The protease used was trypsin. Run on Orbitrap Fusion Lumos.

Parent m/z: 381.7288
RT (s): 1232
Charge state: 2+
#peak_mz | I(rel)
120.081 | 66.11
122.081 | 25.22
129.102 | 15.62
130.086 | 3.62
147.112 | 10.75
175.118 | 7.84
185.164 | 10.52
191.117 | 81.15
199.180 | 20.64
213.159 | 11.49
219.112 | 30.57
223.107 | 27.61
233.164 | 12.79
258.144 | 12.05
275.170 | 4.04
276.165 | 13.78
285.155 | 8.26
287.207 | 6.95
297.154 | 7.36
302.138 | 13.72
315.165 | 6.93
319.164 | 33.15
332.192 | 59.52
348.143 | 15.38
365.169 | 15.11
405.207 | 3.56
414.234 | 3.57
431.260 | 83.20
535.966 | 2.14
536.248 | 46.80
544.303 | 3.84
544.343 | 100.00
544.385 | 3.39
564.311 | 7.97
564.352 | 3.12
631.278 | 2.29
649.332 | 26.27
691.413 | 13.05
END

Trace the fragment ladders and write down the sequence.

Precursor at m/z 381.7288 and 2+, hence neutral mass 761.443 Da.

Series: y; read from: C-terminus; start: water plus a proton (19.018):
y1 147.112: +128.094 = K
y2 275.170: +128.058 = Q
y ion 544.343: +269.173 = a gap that fits L/I + R (order open)
y ion 691.413: +147.070 = F
Gap between the last y ion and the whole peptide (MH+): 71.04 = A

The b-ion series, read from the N-terminus, with a start of 1.007 (one proton):
b2 219.112: +218.105 = a gap that fits A + F (order open)
b3 332.192: +113.080 = L/I
b4 431.260: +99.068 = V
From the last b ion to the whole peptide (MH+, less water): 313.18 = a gap, not read here

Given the precursor mass, the b ion at 431.260 and the y ion at 275.170 break bonds that are 57.03 apart: G

The matching peptide is AFIVGQK; 761.444 Da is its calculated mass. The ladders do not distinguish L from I.

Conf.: almost certain
Fragment assignments: imm. F 120.081 | y1-H2O 129.102 | y1-NH3 130.086 | y1 147.112 | int IV-CO 185.164 | a2 191.117 | int IV 213.159 | b2 219.112 | y2-NH3 258.144 | y2 275.170 | int VGQ 285.155 | y3-NH3 315.165 | b3 332.192 | y4-NH3 414.234 | b4 431.260 | y5 544.343 | y6 691.413